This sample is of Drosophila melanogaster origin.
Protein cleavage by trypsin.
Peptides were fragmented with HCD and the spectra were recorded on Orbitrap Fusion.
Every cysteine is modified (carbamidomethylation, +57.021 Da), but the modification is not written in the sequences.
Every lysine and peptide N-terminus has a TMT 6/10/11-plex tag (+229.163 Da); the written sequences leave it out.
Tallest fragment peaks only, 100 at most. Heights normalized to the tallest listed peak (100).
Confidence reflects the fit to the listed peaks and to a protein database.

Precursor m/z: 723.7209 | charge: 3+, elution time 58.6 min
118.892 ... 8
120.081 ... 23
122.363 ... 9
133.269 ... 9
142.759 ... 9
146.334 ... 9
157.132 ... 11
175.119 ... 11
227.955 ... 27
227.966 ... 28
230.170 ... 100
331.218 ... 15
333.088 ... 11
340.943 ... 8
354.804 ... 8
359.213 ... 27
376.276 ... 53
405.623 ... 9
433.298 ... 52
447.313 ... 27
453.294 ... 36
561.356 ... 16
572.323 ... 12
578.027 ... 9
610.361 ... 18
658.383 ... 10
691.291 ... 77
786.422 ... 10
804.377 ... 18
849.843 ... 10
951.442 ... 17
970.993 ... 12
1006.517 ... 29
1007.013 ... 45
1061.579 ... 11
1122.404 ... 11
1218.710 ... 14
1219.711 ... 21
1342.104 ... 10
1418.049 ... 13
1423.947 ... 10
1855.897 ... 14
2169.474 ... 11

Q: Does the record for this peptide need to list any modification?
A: No, none to report.

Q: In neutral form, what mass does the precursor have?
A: First m/z − 1.00728, then × 3: 2168.141 Da.

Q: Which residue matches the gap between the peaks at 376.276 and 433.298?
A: With a residue mass of 57.021, glycine (G) matches the gap of 57.022.

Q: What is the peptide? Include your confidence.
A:
#1 EGCDLFPTDKDGK 99%

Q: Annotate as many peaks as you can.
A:
* 376.276 = y1
* 433.298 = y2
* 453.294 = y4²⁺
* 1218.710 = y7
* 359.213 = b1
* 691.291 = b4
* 804.377 = b5
* 951.442 = b6
* 331.218 = a1
* 333.088 = int GCD
* 786.422 = int PTDKD
* 120.081 = imm(F)
* 230.170 = cleaved tag
* 1219.711 = y7 13C